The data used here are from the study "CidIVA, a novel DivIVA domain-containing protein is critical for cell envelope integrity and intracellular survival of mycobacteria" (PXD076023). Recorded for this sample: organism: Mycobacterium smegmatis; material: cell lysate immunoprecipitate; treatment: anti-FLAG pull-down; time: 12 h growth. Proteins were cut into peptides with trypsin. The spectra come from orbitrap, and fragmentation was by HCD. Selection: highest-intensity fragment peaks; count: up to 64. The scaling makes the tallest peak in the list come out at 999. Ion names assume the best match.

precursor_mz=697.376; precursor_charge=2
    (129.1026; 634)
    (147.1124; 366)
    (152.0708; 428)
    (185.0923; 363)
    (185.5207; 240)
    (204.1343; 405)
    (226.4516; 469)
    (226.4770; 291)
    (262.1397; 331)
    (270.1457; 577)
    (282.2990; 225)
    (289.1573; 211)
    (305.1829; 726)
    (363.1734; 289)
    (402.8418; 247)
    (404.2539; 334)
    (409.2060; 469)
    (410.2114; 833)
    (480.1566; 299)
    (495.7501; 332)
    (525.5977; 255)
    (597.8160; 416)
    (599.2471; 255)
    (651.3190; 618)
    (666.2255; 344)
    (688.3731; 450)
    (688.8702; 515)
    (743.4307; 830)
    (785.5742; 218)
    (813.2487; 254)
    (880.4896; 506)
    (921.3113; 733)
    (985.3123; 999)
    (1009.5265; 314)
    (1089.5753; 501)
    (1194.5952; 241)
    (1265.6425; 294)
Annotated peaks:
y1 +K 147.1124
y2 +G 204.1343
y3 +T 305.1829
y4 +V 404.2539
y7 +PIE 743.4307
y8 +H 880.4896
y9 +E 1009.5265
y11 +NA 1194.5952
y11++ 597.8160
y12 +A 1265.6425
b6 651.3190
b9++ +PIE 495.7501
b10 +V 1089.5753
y1-H2O 129.1026
precursor-H2O++ 688.3731
precursor-NH3++ 688.8702
Interpretation: KANAEHPIEVTGK, probability 0.99
Modifications: none
Chemical formula: C60H100N18O20
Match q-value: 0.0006
Order taken from the database: N3-A4, P7-E9